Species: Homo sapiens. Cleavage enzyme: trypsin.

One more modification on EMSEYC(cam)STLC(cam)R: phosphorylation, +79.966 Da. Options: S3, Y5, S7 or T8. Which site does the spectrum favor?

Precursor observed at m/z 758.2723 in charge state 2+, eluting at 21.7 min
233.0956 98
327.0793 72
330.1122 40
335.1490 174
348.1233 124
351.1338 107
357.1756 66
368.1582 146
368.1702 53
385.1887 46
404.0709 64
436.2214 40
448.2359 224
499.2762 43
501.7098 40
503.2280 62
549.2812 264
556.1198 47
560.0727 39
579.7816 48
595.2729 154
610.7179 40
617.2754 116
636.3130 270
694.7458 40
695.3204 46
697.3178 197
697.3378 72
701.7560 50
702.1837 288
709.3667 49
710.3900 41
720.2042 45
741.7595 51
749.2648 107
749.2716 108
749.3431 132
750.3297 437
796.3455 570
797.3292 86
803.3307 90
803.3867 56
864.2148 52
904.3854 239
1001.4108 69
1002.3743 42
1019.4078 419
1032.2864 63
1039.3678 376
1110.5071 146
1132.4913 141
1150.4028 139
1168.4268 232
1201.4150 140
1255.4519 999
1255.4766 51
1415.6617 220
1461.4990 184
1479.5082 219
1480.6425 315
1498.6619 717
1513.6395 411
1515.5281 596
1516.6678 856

The modification lies on Y5, hence EMSEY(ph)C(cam)STLC(cam)R. Evidence: b3 at 348.1233, y7 at 1039.3678 and y8 at 1168.4268. Fits Y5. Does not fit S3. Looking at y5 at 636.3130, b5 at 720.2042 and y6 at 796.3455, the match is with Y5, not with S7. For y4 at 549.2812, y5 at 636.3130 and y6 at 796.3455, Y5 gives a match and placement on T8 gives none.

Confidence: very strong
Annotation: 1255.4519 is y9, 1515.5281 is p, 796.3455 is y6, 1039.3678 is y7, 702.1837 is b5-H2O, 636.3130 is y5, 549.2812 is y4, 1168.4268 is y8, 448.2359 is y3, 335.1490 is y2, 1150.4028 is y8-H2O, 348.1233 is b3, 749.2648 is p-H2O²⁺, 233.0956 is a2, 720.2042 is b5, 330.1122 is b3-H2O